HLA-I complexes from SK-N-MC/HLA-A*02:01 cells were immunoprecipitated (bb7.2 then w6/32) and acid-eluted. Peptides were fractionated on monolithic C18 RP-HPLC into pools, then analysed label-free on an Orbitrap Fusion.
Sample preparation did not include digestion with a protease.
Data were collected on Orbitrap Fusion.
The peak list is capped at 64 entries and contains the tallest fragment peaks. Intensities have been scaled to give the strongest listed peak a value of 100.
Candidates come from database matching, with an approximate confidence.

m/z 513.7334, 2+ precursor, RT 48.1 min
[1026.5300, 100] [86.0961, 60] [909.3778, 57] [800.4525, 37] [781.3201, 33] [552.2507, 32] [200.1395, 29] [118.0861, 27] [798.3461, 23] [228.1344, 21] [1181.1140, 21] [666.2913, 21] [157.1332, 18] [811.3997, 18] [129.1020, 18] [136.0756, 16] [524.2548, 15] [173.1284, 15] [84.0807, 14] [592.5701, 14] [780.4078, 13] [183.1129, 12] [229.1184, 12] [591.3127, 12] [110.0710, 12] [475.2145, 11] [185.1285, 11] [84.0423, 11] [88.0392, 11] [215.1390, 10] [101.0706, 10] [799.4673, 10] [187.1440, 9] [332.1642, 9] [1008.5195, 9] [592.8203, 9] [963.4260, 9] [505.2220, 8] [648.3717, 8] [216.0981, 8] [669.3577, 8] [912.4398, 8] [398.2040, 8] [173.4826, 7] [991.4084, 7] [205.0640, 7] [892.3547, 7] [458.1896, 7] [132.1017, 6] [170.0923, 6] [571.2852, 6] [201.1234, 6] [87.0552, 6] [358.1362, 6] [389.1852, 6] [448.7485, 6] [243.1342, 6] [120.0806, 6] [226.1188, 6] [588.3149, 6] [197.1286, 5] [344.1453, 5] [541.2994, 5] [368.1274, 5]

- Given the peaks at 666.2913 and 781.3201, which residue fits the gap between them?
  The difference is 115.0288, which corresponds to aspartate (D), residue mass 115.0269.

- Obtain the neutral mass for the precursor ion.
  That works out to 1025.452 Da: (m/z − 1.00728) × 2.

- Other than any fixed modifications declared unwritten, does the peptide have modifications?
  Yes, the peptide is modified: oxidation on M3.

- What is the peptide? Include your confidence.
  ALM(+15.99)GYNDQV
Confidence: high, 99%

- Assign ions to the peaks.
  immonium L/I	86.0961
immonium N	87.0552
immonium D	88.0392
immonium Q	101.0706
y1	118.0861
immonium Y	136.0756
a2	157.1332
b2	185.1285
y2-H2O	228.1344
y2-NH3	229.1184
b3	332.1642
y3-NH3	344.1453
int(NDQ)	358.1362
int(M(+15.99)GY)	368.1274
b4	389.1852
y4-NH3	458.1896
y4	475.2145
p-NH3++	505.2220
a5	524.2548
b5	552.2507
b6	666.2913
b7	781.3201
b8-NH3	892.3547
b8	909.3778